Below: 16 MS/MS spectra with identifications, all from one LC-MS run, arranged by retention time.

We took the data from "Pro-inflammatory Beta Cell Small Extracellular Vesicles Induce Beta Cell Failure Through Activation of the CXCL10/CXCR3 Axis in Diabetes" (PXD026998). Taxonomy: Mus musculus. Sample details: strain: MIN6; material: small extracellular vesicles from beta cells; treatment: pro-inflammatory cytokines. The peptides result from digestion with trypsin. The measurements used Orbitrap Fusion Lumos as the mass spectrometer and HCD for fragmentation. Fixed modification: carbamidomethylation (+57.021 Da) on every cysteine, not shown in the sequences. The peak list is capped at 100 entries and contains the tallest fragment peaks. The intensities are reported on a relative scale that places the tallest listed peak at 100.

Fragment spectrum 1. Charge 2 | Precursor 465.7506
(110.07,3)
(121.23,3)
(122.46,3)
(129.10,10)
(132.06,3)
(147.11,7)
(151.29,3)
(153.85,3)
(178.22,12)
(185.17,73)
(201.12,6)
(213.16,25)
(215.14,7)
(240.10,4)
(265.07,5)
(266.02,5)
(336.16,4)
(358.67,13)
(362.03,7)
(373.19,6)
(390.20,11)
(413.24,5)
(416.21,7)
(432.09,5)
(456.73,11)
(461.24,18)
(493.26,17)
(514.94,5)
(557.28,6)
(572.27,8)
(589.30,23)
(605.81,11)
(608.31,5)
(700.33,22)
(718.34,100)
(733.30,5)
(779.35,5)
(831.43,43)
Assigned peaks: y1 +K (147.11), y3 +NE (390.20), y4 +A (461.24), y5 +Q (589.30), y6 +E (718.34), y7 +L (831.43), y7++ (416.21), b2 +VL (213.16), y1-H2O (129.10), y5-NH3 (572.27), y6-H2O (700.33), a2 (185.17)
Candidates, best first:
* VLEQANEK (prob. 99%)
Mass error: +5.2 ppm; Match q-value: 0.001

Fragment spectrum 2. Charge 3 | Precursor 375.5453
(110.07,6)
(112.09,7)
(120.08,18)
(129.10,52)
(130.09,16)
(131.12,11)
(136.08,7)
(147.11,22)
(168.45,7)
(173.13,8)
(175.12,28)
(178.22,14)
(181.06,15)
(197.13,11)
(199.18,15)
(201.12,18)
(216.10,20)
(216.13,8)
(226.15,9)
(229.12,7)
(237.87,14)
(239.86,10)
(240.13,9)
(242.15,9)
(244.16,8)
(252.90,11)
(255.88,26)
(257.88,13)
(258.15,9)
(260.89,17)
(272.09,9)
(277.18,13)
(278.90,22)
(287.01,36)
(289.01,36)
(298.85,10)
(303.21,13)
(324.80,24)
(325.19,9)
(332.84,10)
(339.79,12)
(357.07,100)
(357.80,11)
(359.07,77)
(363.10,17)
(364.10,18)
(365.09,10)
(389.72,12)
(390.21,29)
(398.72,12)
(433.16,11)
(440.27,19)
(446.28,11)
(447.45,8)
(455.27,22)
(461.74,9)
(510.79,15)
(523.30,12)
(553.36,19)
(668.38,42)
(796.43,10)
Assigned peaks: y1 +K (147.11), y2 +R (303.21), y3 +H (440.27), y4 +L (553.36), y4++ (277.18), y5 +D (668.38), y6 +Q (796.43), y6++ (398.72), y7++ +L (455.27), b2 +SQ (216.10), y1-H2O (129.10), y1-NH3 (130.09), y6-H2O++ (389.72), y6-NH3++ (390.21), y8-NH3++ (510.79), Imm-H (110.07), Imm-R-NH3 (112.09)
Candidates, best first:
* SQLQDLHRK (prob. 99%)
Mass error: +3.8 ppm; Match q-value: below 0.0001

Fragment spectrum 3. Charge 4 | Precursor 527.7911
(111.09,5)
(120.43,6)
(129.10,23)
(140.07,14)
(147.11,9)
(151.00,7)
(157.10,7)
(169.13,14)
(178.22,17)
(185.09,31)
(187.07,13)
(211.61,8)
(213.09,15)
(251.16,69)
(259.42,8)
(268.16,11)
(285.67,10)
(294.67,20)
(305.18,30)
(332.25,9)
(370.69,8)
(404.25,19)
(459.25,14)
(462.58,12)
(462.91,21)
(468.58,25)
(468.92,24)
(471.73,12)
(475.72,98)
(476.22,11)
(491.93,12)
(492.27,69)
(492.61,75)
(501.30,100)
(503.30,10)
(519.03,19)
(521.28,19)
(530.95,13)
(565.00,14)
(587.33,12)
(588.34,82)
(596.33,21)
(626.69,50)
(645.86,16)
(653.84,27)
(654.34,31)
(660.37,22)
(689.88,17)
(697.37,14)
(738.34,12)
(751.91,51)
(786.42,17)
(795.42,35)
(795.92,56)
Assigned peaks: y1 +K (147.11), y3 +AS (305.18), y4 +V (404.25), y5 +P (501.30), y5++ (251.16), y6 +S (588.34), y6++ (294.67), y18+++ (626.69), y19+++ +T (660.37), y1-H2O (129.10), y6-H2O++ (285.67), b2-H2O (213.09), b12-H2O++ (653.84), b14-H2O++ (751.91), b15-H2O++ (795.42), int(PS-CO) (157.10), int(PS) (185.09), int(GE) (187.07), int(PVA) (268.16), b12-H2O++ iso1 (654.34), b15-H2O++ iso1 (795.92)
Candidates, best first:
* ETGEDVRKPKPSPVSPVASK (prob. 90%)
Mass error: +3.8 ppm; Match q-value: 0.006

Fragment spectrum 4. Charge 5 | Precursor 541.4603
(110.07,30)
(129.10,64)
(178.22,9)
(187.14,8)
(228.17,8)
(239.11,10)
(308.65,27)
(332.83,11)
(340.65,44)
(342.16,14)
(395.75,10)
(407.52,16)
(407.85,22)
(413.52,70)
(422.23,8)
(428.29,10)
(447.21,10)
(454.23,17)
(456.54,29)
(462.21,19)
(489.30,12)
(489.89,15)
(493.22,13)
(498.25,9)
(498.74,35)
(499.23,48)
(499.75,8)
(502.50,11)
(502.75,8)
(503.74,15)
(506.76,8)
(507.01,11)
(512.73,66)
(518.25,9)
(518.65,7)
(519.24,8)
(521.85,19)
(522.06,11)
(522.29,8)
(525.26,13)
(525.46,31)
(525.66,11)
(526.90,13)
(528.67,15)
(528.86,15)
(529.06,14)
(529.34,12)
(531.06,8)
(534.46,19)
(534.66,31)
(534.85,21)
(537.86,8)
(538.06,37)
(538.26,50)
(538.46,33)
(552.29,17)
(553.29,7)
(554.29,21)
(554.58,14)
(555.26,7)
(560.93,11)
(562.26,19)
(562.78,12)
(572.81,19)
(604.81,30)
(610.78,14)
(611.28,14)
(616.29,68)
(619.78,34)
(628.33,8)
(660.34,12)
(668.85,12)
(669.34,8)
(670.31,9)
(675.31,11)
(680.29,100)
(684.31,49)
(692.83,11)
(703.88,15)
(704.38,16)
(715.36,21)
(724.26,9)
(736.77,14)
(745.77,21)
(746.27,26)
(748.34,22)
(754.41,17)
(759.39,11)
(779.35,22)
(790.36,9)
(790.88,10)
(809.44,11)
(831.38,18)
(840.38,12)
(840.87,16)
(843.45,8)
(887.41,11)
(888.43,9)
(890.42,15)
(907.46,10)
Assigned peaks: y5 (680.29), y5++ (340.65), y6 +V (779.35), y7 +K (907.46), y7++ (454.23), y9++ +TV (554.29), y10++ +T (604.81), y13++ +DEQ (790.88), b2 +HT (239.11), b7 (887.41), b8++ +H (512.73), b8+++ (342.16), b9++ +V (562.26), b10++ +D (619.78), b10+++ (413.52), b11++ +E (684.31), b11+++ (456.54), b12++ +Q (748.34), b12+++ (499.23), y4-CH4SO (519.24), y5-CH4SO (616.29), y5-CH4SO++ (308.65), y6-CH4SO (715.36), y7-CH4SO (843.45), y7-NH3 (890.42), y7-CH4SO++ (422.23), y9-CH4SO++ (522.29), y10-CH4SO++ (572.81), b10-H2O++ (610.78), b14-H2O++ (840.38), b14-NH3++ (840.87), parent-H2O^5 (537.86), parent-NH3^5 (538.06), int(TVKV) (428.29), Imm-H (110.07), parent-NH3^5 iso1 (538.26), parent-NH3^5 iso2 (538.46), b10-H2O++ iso1 (611.28)
Candidates, best first:
* HTTERDFHVDEQTTVKVPM(ox)M(ox)NR (prob. 99%)
Mass error: +4.1 ppm; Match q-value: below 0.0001

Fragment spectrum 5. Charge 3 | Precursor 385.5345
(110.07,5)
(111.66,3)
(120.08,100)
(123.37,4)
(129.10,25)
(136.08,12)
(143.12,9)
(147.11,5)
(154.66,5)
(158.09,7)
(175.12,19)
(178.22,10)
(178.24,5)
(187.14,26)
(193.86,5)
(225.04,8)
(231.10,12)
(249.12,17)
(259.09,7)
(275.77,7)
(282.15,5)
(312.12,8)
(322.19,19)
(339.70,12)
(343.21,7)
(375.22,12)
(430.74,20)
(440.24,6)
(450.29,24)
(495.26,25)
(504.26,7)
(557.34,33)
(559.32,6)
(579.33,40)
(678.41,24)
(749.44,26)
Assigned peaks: y1 +R (175.12), y2 +F (322.19), y3 +K (450.29), y4 +E (579.33), y5 +V (678.41), y5++ (339.70), y6 +A (749.44), y6++ (375.22), y8++ +EE (504.26), y1-NH3 (158.09), y7-H2O++ (430.74), y8-H2O++ (495.26), a2 (249.12), Imm-F (120.08)
Candidates, best first:
* FEEAVEKFR (prob. 99%)
Mass error: +4.2 ppm; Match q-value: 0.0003

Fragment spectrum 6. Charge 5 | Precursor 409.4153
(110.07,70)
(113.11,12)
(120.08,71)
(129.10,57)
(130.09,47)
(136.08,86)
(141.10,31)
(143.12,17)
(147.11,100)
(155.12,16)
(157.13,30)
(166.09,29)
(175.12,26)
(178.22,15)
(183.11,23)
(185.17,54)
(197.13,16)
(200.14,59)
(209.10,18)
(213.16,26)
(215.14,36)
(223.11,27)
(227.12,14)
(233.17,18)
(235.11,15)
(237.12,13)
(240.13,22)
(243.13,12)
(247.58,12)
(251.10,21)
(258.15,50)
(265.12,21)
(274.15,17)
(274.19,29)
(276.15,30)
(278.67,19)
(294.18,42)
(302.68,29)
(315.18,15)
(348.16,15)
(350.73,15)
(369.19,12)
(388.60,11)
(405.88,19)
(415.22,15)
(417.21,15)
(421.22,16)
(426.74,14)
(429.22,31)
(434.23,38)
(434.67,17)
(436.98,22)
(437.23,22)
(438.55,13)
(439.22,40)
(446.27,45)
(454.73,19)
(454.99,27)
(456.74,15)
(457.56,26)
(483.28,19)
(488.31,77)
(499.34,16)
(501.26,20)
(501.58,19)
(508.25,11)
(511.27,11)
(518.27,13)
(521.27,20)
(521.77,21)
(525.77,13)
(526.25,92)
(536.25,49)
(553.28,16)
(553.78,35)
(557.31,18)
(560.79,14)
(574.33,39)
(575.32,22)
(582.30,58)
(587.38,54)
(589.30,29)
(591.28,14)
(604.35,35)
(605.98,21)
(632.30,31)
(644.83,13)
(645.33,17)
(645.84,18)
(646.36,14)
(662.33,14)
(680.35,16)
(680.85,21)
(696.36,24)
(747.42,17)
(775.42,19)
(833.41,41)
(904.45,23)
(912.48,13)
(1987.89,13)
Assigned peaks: y1 +K (147.11), y2 +E (276.15), y3 +Y (439.22), y4 +S (526.25), y6 +GL (696.36), y7 +H (833.41), y7++ (417.21), y8 +A (904.45), y9++ +H (521.27), y13+++ (501.26), y14+++ +R (553.28), y15+++ +S (582.30), y16+++ +A (605.98), y1-H2O (129.10), y1-NH3 (130.09), y2-H2O (258.15), y4-H2O (508.25), a2 (200.14), int(ASR) (315.18), int(PYS) (348.16), Imm-H (110.07), Imm-Y (136.08), y9++ iso1 (521.77)
Candidates, best first:
* NLASRPYSLHAHGLSYEK (prob. 99%)
Mass error: +3.3 ppm; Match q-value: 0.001

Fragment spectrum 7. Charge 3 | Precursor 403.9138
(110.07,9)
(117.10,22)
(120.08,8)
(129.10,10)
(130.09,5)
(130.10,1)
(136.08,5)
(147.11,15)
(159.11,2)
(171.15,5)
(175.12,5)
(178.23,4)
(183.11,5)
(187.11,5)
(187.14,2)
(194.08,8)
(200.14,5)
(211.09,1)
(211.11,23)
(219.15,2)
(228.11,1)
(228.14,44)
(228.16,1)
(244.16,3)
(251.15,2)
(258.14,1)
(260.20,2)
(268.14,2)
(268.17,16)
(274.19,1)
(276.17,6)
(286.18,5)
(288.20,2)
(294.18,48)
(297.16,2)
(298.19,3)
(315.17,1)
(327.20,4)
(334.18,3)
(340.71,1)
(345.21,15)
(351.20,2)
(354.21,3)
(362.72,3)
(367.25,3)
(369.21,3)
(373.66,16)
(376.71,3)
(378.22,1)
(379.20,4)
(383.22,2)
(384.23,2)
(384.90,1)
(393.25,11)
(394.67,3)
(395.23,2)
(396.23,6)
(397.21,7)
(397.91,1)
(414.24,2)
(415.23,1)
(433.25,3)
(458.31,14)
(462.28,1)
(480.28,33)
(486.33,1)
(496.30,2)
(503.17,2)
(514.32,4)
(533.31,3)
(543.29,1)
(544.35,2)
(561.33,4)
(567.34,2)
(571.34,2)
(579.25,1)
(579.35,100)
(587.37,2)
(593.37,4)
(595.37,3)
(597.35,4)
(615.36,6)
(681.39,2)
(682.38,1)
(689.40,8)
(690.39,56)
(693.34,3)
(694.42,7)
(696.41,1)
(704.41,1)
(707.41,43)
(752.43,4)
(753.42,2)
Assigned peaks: y1 +R (175.12), y2 +V (274.19), y4 +LA (458.31), y5 +H (595.37), y5++ (298.19), y6 +T (696.41), b3 +RPL (367.25), b4 +F (514.32), b5 +T (615.36), b6 +H (752.43), b6++ (376.71), b4-H2O (496.30), b5-H2O (597.35), a5 (587.37), parent-H2O+++ (397.91), Imm-H (110.07), Imm-F (120.08)
Candidates, best first:
* RPLFTHLAVR (prob. 90%)
Mass error: +4.4 ppm; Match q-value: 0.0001

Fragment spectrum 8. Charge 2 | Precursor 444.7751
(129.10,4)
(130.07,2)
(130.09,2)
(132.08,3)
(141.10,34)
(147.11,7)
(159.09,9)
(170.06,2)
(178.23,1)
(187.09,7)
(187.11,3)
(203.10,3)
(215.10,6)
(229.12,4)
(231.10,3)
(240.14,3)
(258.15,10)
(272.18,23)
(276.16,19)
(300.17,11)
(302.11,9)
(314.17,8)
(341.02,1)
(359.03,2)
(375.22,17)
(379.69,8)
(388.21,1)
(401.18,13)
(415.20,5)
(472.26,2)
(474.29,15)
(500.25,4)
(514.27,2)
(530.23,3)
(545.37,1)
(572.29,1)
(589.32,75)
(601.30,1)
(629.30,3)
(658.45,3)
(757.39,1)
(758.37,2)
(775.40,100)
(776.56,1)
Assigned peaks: y1 +K (147.11), y5 (545.37), y6 +I (658.45), b2 +TE (231.10), y1-H2O (129.10), y1-NH3 (130.09), a2 (203.10)
Candidates, best first:
* TEIIATLK (prob. 90%)
Mass error: +3.2 ppm; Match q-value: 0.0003

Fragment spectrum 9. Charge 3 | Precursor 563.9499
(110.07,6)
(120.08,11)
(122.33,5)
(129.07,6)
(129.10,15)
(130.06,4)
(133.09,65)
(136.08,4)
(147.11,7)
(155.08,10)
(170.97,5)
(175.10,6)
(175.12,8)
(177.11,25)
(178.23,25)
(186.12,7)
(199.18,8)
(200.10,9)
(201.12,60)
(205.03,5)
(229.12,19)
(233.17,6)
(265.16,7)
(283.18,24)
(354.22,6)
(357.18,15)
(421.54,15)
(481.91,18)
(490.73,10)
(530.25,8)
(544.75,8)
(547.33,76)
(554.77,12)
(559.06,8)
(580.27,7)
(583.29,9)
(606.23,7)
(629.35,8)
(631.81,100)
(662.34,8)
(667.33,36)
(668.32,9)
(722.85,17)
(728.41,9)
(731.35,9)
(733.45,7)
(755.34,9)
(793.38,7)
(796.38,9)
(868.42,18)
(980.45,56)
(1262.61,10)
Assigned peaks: y1 +R (175.12), y5 (755.34), y7 +PQ (980.45), y7++ (490.73), y8++ +K (554.77), y9++ +G (583.29), y10 +P (1262.61), y10++ (631.81), y11++ +A (667.33), y12++ +Q (731.35), b2 +DI (229.12), b3 +Q (357.18), y12-NH3++ (722.85), a2 (201.12), int(PG) (155.08), int(GK) (186.12), int(QA) (200.10), int(PGK) (283.18), int(KPQ) (354.22), int(PGKPQC) (668.32), Imm-F (120.08)
Candidates, best first:
* DIQAPGKPQCFCLR (prob. 90%)
Mass error: +9.0 ppm; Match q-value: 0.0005

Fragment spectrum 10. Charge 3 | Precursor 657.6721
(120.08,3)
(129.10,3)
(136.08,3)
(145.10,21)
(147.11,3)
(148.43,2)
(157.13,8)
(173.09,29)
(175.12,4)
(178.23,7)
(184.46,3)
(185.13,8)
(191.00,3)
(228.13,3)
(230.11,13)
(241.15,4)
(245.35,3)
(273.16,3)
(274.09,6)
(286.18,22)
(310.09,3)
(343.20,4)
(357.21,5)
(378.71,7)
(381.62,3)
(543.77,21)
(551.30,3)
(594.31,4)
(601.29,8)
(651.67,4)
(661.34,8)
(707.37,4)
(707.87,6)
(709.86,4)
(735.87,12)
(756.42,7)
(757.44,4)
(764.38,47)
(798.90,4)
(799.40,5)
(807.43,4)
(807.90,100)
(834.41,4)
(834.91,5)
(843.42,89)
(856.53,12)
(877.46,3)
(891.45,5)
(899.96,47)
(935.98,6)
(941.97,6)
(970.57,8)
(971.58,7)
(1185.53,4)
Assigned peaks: y1 +R (175.12), y5 (756.42), y5++ (378.71), y9++ (543.77), y10++ +D (601.29), y13++ +GVL (735.87), y14++ +G (764.38), y15++ +S (807.90), y16++ +A (843.42), y17++ +L (899.96), b2 +TA (173.09), b3 +L (286.18), b4 +A (357.21), y15-H2O++ (798.90), y16-H2O++ (834.41), y16-NH3++ (834.91), y17-NH3++ (891.45), a2 (145.10), parent-H2O+++ (651.67), int(AL-CO) (157.13), int(AL) (185.13), int(ALAS) (343.20), Imm-Y (136.08), y15-H2O++ iso1 (799.40)
Candidates, best first:
* TALASGGVLDASGDYRVYR (prob. 99%)
Mass error: +4.4 ppm; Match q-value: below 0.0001

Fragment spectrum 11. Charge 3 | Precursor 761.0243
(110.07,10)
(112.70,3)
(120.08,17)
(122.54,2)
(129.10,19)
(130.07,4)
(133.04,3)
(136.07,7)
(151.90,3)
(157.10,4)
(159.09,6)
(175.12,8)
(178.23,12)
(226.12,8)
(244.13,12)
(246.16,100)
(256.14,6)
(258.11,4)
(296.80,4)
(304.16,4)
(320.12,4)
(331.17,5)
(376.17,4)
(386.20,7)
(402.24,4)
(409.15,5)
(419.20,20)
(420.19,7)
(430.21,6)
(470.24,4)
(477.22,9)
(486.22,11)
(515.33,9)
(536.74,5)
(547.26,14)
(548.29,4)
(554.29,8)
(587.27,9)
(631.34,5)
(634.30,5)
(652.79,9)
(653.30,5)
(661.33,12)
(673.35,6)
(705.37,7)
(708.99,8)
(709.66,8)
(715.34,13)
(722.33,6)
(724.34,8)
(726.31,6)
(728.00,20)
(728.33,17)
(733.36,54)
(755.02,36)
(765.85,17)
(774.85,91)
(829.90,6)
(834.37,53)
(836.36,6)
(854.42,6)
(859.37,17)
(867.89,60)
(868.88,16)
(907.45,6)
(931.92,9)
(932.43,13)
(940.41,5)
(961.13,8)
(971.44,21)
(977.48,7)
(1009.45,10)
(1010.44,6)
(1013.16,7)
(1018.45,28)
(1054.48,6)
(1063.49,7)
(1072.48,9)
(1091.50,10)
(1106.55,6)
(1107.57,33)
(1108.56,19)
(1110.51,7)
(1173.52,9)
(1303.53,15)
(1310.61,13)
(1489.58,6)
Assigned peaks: y1 +R (175.12), y2 +A (246.16), y7 (834.37), y8 +H (971.44), y8++ (486.22), y9 +T (1072.48), y9++ (536.74), y10 +T (1173.52), y10++ (587.27), y11++ +M (652.79), y14++ +WPF (867.89), y15++ +K (931.92), y17+++ +FD (708.99), y18++ +G (1091.50), b2 +VG (157.10), b3 +F (304.16), b4 +D (419.20), b6 +KW (733.36), b8 +PF (977.48), b11 +MTT (1310.61), b12++ +H (724.34), b13++ +T (774.85), b17++ (1018.45), y8-H2O++ (477.22), y9-H2O (1054.48), y14-NH3++ (859.37), b6-H2O (715.34), b13-H2O++ (765.85), b17-H2O++ (1009.45), a2 (129.10), a6 (705.37), parent-H2O+++ (755.02), int(DK) (244.13), int(GFD) (320.12), int(PFM) (376.17), int(DKW) (430.21), Imm-H (110.07), Imm-F (120.08), Imm-W (159.09), y15++ iso1 (932.43)
Candidates, best first:
* VGFDKWPFMTTHTWGEDAR (prob. 99%)
Mass error: +3.9 ppm; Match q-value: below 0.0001

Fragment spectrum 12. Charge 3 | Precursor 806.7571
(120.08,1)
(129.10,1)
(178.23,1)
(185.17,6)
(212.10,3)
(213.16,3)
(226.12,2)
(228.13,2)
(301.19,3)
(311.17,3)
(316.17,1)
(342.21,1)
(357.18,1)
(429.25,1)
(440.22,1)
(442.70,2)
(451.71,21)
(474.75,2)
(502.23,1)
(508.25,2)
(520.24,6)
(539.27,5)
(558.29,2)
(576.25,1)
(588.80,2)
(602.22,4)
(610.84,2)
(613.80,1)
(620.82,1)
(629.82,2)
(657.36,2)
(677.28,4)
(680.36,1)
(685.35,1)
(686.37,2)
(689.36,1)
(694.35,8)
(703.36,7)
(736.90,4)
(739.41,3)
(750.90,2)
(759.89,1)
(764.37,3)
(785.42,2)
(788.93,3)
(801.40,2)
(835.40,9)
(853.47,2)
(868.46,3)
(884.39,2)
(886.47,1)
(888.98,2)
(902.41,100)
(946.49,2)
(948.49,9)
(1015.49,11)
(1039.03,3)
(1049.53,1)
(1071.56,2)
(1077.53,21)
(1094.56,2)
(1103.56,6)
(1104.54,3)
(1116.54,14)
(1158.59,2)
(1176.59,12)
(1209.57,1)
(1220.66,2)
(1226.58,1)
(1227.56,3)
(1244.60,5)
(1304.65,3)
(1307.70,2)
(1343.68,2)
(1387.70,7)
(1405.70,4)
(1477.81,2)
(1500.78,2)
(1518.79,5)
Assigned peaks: y9 (1220.66), y9++ (610.84), y10 +S (1307.70), y12 +GL (1477.81), y12++ (739.41), y14++ +EV (853.47), y15++ +A (888.98), y16++ +D (946.49), y18++ +GQ (1039.03), y19++ +E (1103.56), b2 +IV (213.16), b3 +E (342.21), y1-H2O (129.10), y19-CH4SO++ (1071.56), a2 (185.17), parent-CH4SO+++ (785.42), Imm-F (120.08)
Candidates, best first:
* IVEGQDAEVGLSPWQVM(ox)LFRK (prob. 90%)
Mass error: +3.4 ppm; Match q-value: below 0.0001
Looks chimeric with: KDEFPFALEVQTLPQTCDGPK [z=3] - y3 (301.19), b4 (520.24), y5 (576.25), b6 (764.37), b7 (835.40), y8 (902.41), b8 (948.49), y9 (1015.49), b9 (1077.53), y10 (1116.54), b10 (1176.59), y11 (1244.60), b11 (1304.65), b12 (1405.70), b13 (1518.79)

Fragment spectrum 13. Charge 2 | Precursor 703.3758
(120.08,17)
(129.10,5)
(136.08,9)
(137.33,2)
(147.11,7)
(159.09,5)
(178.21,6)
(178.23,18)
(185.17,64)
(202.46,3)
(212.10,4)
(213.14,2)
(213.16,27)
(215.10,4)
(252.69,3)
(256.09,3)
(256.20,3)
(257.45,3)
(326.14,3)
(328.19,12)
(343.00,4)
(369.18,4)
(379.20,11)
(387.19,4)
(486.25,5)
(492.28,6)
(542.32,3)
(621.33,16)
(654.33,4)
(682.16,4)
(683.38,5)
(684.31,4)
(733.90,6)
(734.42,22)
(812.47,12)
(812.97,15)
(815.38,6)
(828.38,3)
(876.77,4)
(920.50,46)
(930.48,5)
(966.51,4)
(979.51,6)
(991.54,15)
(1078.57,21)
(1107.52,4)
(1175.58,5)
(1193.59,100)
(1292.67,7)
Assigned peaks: y1 +K (147.11), y3 +MT (379.20), y4 +I (492.28), y5 +E (621.33), y6 +L (734.42), y7 +W (920.50), y8 +A (991.54), y9 +S (1078.57), y10 +D (1193.59), y11 +V (1292.67), b2 +LV (213.16), b3 +D (328.19), b5 +SA (486.25), y1-H2O (129.10), y10-H2O (1175.58), b6-H2O (654.33), a2 (185.17), Imm-W (159.09)
Candidates, best first:
* LVDSAWLEIMTK (prob. 99%)
Mass error: +3.4 ppm; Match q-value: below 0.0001

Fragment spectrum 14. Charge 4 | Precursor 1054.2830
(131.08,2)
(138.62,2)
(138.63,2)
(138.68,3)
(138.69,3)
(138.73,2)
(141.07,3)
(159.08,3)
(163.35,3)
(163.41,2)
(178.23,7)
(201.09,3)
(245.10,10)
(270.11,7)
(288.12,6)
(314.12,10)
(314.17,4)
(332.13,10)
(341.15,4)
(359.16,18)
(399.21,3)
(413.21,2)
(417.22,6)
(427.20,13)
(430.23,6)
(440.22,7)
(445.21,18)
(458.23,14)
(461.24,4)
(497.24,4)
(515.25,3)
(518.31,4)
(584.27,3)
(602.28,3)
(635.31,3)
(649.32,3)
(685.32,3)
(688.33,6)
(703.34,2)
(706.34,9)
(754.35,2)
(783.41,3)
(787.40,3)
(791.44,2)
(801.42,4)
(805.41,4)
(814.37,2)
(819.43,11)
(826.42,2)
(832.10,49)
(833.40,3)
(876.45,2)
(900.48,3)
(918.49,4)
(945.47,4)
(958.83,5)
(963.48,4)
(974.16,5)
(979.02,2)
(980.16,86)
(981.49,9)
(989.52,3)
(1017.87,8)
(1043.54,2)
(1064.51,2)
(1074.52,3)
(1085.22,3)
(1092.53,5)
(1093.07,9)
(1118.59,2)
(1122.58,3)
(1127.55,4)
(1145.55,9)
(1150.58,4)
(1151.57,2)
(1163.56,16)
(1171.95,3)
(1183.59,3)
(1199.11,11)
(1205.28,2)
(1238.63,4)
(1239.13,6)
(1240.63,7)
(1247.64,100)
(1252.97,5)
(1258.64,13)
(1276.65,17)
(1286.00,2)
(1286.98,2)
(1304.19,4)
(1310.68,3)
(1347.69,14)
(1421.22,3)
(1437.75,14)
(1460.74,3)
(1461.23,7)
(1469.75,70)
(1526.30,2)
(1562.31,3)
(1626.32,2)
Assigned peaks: y4 (518.31), y15++ (979.02), y16++ +E (1043.54), y17++ +V (1093.07), y18++ +D (1150.58), y19++ +P (1199.11), y20++ +P (1247.64), y20+++ (832.10), y21++ +L (1304.19), y22++ +S (1347.69), y23++ +M(ox) (1421.22), y24++ +P (1469.75), y24+++ (980.16), y25++ +I (1526.30), y25+++ (1017.87), y27++ +EA (1626.32), y32+++ (1252.97), y33+++ +V (1286.00), b2 +GT (159.08), b3 +E (288.12), b4 +A (359.16), b5 +V (458.23), b6 +G (515.25), b7 +S (602.28), b8 +T (703.34), b10 +FL (963.48), b11 +E (1092.53), b12 +A (1163.56), b13 +I (1276.65), y20-H2O++ (1238.63), y20-NH3++ (1239.13), y24-CH4SO++ (1437.75), y24-H2O++ (1460.74), y24-NH3++ (1461.23), b2-H2O (141.07), b3-H2O (270.11), b4-H2O (341.15), b5-H2O (440.22), b6-H2O (497.24), b7-H2O (584.27), b8-H2O (685.32), b10-H2O (945.47), b11-H2O (1074.52), b12-H2O (1145.55), b13-H2O (1258.64), a2 (131.08), a5 (430.23), int(EA) (201.09), int(PM(ox)) (245.10), int(PM(ox)S-H2O) (314.12), int(LEA) (314.17), int(PM(ox)S) (332.13), int(IPM(ox)S) (445.21), int(FLEA) (461.24)
Candidates, best first:
* GTEAVGSTFLEAIPM(ox)SLPPDVEFNRPFLCILYDRNTK (prob. 99%)
Mass error: +3.9 ppm; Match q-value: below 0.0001

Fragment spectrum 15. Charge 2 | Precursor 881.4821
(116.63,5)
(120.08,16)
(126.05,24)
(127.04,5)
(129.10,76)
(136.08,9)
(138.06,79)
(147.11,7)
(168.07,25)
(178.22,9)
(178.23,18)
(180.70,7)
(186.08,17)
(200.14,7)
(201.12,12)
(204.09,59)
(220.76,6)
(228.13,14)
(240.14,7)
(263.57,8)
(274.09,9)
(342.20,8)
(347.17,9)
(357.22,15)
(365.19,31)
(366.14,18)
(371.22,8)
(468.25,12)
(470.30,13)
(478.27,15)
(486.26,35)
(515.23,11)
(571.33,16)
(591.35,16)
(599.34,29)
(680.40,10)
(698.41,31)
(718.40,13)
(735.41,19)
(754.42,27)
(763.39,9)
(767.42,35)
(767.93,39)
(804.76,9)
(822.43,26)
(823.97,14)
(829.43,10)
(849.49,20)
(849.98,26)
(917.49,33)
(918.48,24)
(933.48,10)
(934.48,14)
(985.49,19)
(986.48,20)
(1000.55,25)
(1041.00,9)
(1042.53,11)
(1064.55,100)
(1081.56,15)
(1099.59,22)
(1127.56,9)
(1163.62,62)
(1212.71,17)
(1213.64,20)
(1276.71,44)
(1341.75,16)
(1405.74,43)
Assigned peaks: y1 +K (147.11), y3 +M(ox)A (365.19), y4 +I (478.27), y5 +L (591.35), y6 +Y (754.42), y7 +Y (917.49), y8 +F (1064.55), y9 +V (1163.62), y10 +L (1276.71), y11 +E (1405.74), y12++ +K (767.42), y13++ +L (823.97), b3 +DLK (357.22), b4 +E (486.26), b5 +L (599.34), b6 +V (698.41), y1-H2O (129.10), y2-H2O (200.14), y3-H2O (347.17), y8-CH4SO (1000.55), y10-CH4SO (1212.71), y11-CH4SO (1341.75), b4-H2O (468.25), b6-H2O (680.40), a2 (201.12), parent-CH4SO++ (849.49), int(ELV) (342.20), int(KELV) (470.30), Imm-F (120.08), Imm-Y (136.08), y12++ iso1 (767.93), parent-CH4SO++ iso1 (849.98)
Candidates, best first:
* DLKELVFYYLIM(ox)AK (prob. 99%)
Mass error: +4.2 ppm; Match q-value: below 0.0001

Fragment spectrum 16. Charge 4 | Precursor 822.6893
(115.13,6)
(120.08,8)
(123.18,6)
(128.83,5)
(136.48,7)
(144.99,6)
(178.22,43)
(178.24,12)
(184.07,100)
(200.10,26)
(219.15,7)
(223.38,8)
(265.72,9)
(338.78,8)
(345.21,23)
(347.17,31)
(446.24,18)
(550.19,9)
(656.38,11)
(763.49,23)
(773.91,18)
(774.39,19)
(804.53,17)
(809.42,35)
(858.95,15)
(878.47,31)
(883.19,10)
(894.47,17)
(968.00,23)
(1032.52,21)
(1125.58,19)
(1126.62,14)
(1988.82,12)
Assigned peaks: y3 +PTK (345.21), y15++ (809.42), y16++ +V (858.95), y17++ +A (894.47), y18++ +F (968.00), y19++ +E (1032.52), y21++ +SV (1125.58), b2 +AQ (200.10), b3 +F (347.17), b4 +V (446.24), b6 +PL (656.38), Imm-F (120.08)
Candidates, best first:
* AQFVPLPVSVSVEFAVAATDCIAKEVVDPTK (prob. 90%)
Mass error: +3.7 ppm; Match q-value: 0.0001